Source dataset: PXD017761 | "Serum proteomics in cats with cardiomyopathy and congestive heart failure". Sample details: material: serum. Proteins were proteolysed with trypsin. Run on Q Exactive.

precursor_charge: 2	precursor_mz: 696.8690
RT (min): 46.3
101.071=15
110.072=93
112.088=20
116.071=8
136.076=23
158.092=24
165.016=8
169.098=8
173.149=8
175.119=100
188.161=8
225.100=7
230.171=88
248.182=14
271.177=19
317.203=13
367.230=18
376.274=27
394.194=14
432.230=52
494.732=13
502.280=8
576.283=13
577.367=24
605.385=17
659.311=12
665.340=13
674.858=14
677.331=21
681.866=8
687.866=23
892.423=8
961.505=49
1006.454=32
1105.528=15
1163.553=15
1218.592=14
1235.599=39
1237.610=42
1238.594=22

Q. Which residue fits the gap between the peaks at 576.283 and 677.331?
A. Observed difference: 101.048. Matching residue: threonine (T). Residue mass: 101.048.

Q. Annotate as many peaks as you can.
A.
ion	m/z
y1	175.119
y9	961.505
b1	317.203
b2	432.230
b4	576.283
b5	677.331
b7	892.423
b8	1006.454
b9	1105.528
y1-NH3	158.092
y2-NH3	271.177
prec-H2O^2	687.866
Q immonium	101.071
R-NH3 immonium	112.088
whole tag	230.171

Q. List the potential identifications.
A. [+229.1629]-SDSGTQSNVLR
Assignment confidence: confident, 99%
Runners-up: -

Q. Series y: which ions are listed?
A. y1 and y9.

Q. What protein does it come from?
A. Complement component C7 (C7, A0ABI7YWA4), residues 383 to 393.